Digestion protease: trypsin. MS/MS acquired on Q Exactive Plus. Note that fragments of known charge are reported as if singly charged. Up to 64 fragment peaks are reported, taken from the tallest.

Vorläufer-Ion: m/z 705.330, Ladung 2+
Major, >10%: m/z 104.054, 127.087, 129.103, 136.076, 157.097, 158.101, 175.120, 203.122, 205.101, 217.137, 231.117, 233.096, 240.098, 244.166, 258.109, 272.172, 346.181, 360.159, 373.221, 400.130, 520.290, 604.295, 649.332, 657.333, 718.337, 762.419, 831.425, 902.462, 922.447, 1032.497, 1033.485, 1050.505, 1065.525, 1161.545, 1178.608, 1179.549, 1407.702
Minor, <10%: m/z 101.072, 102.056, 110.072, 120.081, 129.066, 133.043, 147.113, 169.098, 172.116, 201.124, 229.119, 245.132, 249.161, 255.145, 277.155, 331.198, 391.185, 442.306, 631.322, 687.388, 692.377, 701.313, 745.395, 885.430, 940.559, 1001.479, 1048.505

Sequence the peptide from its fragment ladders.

Precursor record: m/z 705.330 | charge 2+ | neutral mass 1408.645 Da.

y ladder as read from the C-terminus, with water plus a proton (19.018) as the base:
y1 175.120: +156.102 = R
y2 272.172: +97.052 = P
y3 373.221: +101.049 = T
y4 520.290: +147.069 = F
y5 649.332: +129.042 = E
y6 762.419: +113.087 = L/I
y7 922.447: +160.028 = C(+57.02)
y8 1050.505: +128.058 = Q
y9 1179.549: +129.044 = E
MH+ - last y ion: 230.10 = a mass that would fit E + T, or M + V

b series from the N-terminal end, starting value H+ (1.007):
b2 231.117: +230.110 = a mass that would fit E + T, or M + V
b3 360.159: +129.042 = E

Together the steps give (230.110 Da)EQC[+57.0215]LEFTPR, with each open stretch written as its mass. Any L could be I.

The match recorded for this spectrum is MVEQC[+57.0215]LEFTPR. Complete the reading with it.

230.110: MV, 230.109 by calculation
Its calculated mass is 1408.648 Da, and the precursor gives 1408.645.

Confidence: 0.99
Peak annotations: [(101.072, "Q immonium"), (102.056, "E immonium"), (104.054, "M immonium"), (120.081, "F immonium"), (133.043, "C(cam) immonium"), (175.120, "y1"), (201.124, "int VE-CO"), (203.122, "a2"), (229.119, "int VE"), (231.117, "b2"), (240.098, "int EQ-H2O"), (255.145, "y2-NH3"), (258.109, "int EQ"), (272.172, "y2"), (360.159, "b3"), (373.221, "y3"), (520.290, "y4"), (631.322, "y5-H2O"), (649.332, "y5"), (745.395, "y6-NH3"), (762.419, "y6"), (922.447, "y7"), (1032.497, "y8-H2O"), (1033.485, "y8-NH3"), (1050.505, "y8"), (1161.545, "y9-H2O"), (1179.549, "y9")]